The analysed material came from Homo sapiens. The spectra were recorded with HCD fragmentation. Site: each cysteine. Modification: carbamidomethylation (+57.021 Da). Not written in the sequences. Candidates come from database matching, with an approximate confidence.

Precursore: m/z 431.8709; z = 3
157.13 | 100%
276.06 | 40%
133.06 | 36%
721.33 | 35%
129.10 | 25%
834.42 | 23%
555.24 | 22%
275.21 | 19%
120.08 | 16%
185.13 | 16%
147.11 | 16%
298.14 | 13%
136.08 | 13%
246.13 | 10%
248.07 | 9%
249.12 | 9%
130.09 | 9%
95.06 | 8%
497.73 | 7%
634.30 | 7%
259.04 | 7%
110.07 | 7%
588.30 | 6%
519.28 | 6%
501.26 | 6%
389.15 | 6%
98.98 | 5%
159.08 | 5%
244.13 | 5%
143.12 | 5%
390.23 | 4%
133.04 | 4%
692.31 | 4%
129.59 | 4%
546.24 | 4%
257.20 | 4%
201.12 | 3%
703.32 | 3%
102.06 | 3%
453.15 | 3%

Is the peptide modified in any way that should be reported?
No, none.

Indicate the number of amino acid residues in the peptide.
Residue count: 11.

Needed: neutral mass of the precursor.
From (m/z − 1.00728) × 3 we get 1292.591 Da.

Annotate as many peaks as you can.
y1 at 147.11; y2 at 275.21; y3 at 390.23; y4 at 519.28; y5 at 634.30; y6 at 721.33; y7 at 834.42; y8(2+) at 497.73; y9(2+) at 555.24; b2 at 185.13; y1-H2O at 129.10; y1-NH3 at 130.09; y2-H2O at 257.20; y2-NH3(2+) at 129.59; y4-H2O at 501.26; y6-H2O at 703.32; y9-H2O(2+) at 546.24; a2 at 157.13; LS internal at 201.12; DK internal at 244.13; DC-CO internal at 248.07; DC internal at 276.06; IDC internal at 389.15; Imm-E at 102.06; Imm-C(cam) at 133.04

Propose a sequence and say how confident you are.
1. AIDCLSDEDKK: 0.99

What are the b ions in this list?
b2.

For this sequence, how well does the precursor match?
-0.7 ppm, based on a calculated m/z of 431.8712.

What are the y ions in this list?
y1, y2, y3, y4, y5, y6, y7, y8 and y9.